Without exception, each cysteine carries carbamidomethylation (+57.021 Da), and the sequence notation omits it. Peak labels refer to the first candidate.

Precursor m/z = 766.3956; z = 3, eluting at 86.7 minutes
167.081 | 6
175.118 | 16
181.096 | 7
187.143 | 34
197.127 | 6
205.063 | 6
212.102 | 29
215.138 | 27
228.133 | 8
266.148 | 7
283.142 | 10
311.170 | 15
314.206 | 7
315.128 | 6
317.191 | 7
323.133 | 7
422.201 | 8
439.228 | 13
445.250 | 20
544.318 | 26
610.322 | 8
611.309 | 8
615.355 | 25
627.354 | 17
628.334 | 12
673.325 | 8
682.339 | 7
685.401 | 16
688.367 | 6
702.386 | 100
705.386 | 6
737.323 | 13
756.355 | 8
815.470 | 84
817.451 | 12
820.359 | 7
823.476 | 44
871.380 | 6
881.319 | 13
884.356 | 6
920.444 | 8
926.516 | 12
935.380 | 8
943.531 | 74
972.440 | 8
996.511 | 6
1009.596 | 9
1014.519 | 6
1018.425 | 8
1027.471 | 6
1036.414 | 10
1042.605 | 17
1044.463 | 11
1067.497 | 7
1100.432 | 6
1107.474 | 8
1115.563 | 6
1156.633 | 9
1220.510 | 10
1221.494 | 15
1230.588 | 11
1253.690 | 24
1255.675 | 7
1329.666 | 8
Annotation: y7 702.386; y8 815.470; y9 943.531; a2 187.143; internal-PN 212.102; b2 215.138; y5 544.318; y6 615.355; y12 1253.690; y4 445.250; y10 1042.605; y12²⁺ 627.354; y1 175.118; internal-PNV 311.170; internal-PNVQ 439.228; y11 1156.633; b6-H2O 610.322; internal-VQ 228.133; b3 314.206; y3 317.191; b7-NH3 682.339; internal-ENA 315.128; b2-H2O 197.127
Candidate: TIVENAASEEPNVQLSAVQAAR, probability 99%
Mods: none; Molecular formula: C96H161N29O36; Share of listed intensity explained: 60%; Cleavages seen: 13 of 21; Order not shown by the fragments: T1-I2, E4-E10

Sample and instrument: The biological source of the sample is Mytilus edulis. Conditions of this sample: material: digestive gland mitochondria; extract: phosphoprotein enrichment; treatment: normoxic control. The digest was prepared with trypsin. Source instrument: Q Exactive.